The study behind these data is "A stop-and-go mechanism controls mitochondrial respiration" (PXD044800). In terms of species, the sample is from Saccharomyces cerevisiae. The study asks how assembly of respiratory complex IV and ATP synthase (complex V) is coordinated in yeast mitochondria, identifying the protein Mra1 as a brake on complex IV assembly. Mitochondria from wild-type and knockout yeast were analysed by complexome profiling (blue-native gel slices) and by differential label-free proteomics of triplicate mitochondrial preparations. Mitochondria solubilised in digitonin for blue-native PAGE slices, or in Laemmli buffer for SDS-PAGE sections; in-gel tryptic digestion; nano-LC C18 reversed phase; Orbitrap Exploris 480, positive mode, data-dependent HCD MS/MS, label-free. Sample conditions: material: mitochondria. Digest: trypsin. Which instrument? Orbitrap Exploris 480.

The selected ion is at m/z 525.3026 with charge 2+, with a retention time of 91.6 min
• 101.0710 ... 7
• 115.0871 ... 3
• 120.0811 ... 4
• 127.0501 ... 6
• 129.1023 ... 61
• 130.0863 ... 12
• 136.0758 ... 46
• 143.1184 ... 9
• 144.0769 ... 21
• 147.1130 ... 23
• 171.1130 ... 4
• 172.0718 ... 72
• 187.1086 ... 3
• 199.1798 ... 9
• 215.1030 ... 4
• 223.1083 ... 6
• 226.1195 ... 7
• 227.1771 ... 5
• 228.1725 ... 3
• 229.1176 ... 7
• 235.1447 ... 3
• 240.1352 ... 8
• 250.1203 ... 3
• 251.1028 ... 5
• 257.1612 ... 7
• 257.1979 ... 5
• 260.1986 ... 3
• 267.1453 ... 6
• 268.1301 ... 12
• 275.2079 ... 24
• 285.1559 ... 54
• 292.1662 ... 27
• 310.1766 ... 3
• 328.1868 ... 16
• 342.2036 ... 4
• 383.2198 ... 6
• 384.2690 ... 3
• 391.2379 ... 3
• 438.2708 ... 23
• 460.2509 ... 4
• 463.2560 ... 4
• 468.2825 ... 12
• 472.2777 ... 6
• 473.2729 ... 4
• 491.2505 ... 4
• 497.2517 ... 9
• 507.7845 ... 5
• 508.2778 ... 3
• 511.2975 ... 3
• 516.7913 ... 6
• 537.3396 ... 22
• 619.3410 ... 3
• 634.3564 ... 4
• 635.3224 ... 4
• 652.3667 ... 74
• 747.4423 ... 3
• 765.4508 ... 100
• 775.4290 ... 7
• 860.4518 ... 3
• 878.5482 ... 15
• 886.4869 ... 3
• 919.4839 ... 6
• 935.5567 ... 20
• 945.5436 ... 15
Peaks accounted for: 147.11: y1 +K; 275.21: y2 +K; 438.27: y3 +Y; 537.34: y4 +V; 652.37: y5 +D; 765.45: y6 +L; 935.56: y8 +GL; 468.28: y8 2+; 172.07: b2 +NG; 285.16: b3 +L; 129.10: y1-H2O; 130.09: y1-NH3; 257.20: y2-H2O; 634.36: y5-H2O; 747.44: y6-H2O; 267.15: b3-H2O; 268.13: b3-NH3; 144.08: a2; 257.16: a3; 516.79: parent-NH3 2+; 143.12: int GL-CO; 171.11: int GL; 187.11: int DV-CO; 199.18: int LL-CO; 215.10: int DV; 227.18: int LL; 229.12: int LD; 292.17: int YK; 328.19: int LDV; 342.20: int LLD; 491.25: int LDVY; 136.08: imm. Y
Sequence: NGLLDVYKK
ID confidence: uncertain, 50%
Also possible: NGLIDVYKK [uncertain, 50%]
The I/L forms fit the peaks equally well.